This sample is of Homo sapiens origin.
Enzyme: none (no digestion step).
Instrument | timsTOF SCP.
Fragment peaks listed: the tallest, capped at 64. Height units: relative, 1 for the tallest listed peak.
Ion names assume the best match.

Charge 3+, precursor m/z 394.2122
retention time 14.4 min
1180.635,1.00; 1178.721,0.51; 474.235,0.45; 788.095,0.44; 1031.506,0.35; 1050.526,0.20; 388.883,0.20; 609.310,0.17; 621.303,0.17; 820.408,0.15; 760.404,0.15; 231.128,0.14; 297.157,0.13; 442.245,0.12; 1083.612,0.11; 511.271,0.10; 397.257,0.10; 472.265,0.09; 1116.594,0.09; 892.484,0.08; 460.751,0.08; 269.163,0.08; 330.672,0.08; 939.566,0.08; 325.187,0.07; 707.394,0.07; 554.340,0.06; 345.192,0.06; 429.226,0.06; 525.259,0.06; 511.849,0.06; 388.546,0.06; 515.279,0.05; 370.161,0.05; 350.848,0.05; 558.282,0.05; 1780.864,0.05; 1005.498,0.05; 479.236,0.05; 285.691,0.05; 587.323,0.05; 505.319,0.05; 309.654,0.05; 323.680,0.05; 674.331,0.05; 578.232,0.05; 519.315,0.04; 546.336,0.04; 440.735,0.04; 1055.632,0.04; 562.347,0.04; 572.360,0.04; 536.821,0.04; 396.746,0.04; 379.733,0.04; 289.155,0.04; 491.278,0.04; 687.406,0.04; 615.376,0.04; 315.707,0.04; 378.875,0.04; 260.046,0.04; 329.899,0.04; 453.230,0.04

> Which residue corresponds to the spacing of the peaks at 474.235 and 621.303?
gap=147.068; residue=phenylalanine (F); residue mass=147.068

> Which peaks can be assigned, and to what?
{"y_2": 269.163, "b_3": 345.192, "y_3": 397.257, "int. YKH": 429.226, "y_7-H2O++": 453.230, "b_4": 474.235, "b_8++": 525.259, "b_5": 621.303, "y_5": 707.394, "b_8-H2O": 1031.506, "precursor": 1180.635}

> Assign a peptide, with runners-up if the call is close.
TRSEFYKHI, probability 99%